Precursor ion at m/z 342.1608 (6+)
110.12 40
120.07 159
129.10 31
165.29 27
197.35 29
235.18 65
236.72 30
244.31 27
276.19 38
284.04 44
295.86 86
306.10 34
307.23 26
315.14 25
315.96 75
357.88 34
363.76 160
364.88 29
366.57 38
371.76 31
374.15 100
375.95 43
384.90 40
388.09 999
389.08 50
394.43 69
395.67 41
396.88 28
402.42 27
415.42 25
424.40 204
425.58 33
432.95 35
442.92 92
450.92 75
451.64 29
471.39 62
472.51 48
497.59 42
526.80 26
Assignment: no confident match
Observed mass: 2046.921 Da

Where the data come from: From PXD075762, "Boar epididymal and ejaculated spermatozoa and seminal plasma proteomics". The biological source of the sample is Sus scrofa domesticus. SDS protein extraction, SDS-PAGE (4-20%) cut into 20 bands, in-gel digestion, C18 zip-tip cleanup; nanoLC (PepMap C18 50 cm, 90 min gradient) on LTQ Orbitrap Velos, positive DDA top-20 CID. Digestion of the proteins employed trypsin. Mass spectrometer: LTQ Orbitrap Velos. Fragmentation method: CID. The fragment scans are low resolution (about ±0.5 m/z).